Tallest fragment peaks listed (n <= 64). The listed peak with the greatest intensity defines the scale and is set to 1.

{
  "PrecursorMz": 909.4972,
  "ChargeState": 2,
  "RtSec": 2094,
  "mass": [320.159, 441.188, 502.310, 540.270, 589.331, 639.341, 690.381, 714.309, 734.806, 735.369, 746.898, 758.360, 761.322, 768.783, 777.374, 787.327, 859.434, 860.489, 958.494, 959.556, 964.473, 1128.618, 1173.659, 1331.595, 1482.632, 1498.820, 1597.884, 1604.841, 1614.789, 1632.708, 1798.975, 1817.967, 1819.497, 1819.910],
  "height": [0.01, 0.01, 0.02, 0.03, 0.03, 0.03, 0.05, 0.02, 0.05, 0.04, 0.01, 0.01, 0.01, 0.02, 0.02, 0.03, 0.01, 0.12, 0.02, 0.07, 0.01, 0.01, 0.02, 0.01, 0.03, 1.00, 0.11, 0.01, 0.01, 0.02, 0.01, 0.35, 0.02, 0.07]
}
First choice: GYVPIDDVVGITSLQNK (0.90)
Theoretical neutral mass: 1816.9571 Da
Mass error: +12.5 ppm
Cleavages seen: 7 of 16
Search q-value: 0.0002
Measured neutral mass: 1816.980 Da
Termini: one end was not made by the enzyme
Matched peaks: 589.331: y5 | 690.381: y6 | 860.489: y8 | 959.556: y9 | 1173.659: y11 | 1498.820: y14 | 1597.884: y15 | 320.159: b3 | 859.434: b8 | 958.494: b9 | 1817.967: p | 540.270: internal PIDDV | 639.341: internal PIDDVV

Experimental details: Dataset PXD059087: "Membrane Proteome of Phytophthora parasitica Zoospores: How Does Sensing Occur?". Material from Phytophthora nicotianae was analysed. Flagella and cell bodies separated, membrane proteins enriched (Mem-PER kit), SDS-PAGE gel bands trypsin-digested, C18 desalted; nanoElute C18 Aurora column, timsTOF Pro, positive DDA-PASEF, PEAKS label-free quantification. Sample details: material: zoospore flagella membrane fraction; time: zoospore stage; medium: V8 liquid medium, then 2% water agar for 7 days, zoospores released in water; extract: membrane-enriched (Mem-PER), SDS-PAGE gel band in-gel tryptic digest. The peptides come from proteins digested with trypsin. Instrument = timsTOF Pro.